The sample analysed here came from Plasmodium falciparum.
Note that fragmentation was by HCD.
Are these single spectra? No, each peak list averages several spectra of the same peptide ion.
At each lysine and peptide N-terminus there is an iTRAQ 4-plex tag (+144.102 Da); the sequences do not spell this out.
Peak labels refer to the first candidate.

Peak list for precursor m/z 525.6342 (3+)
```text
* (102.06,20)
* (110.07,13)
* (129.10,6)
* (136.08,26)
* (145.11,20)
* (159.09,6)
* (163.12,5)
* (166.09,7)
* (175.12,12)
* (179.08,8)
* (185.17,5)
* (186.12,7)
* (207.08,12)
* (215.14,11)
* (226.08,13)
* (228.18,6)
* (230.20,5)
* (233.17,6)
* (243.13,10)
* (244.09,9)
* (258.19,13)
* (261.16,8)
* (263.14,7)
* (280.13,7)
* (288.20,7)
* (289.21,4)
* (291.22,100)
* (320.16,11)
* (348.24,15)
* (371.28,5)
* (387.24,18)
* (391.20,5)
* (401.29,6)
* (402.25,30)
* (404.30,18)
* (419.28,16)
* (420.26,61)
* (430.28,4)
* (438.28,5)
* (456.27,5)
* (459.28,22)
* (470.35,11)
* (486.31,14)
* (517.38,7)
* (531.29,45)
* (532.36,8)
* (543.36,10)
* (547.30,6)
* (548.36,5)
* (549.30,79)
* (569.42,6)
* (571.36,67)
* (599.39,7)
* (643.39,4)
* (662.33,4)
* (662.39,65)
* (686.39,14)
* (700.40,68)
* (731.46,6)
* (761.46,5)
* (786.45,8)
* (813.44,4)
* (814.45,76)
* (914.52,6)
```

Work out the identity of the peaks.
- 291.22: y1 +K
- 420.26: y2 +E
- 549.30: y3 +E
- 662.39: y4 +L
- 761.46: y5 +V
- 258.19: b1 +I
- 387.24: b2 +E
- 571.36: b4 +AI
- 700.40: b5 +E
- 814.45: b6 +N
- 402.25: y2-H2O
- 531.29: y3-H2O
- 230.20: a1
- 430.28: a3
- 543.36: a4
- 786.45: a6
- 215.14: IE-CO internal
- 226.08: EN-H2O internal
- 243.13: IE internal
- 244.09: EN internal
- 102.06: imm E
- 145.11: cleaved tag

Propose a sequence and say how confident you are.
IEAIENVLEEK
Probability correct: 99%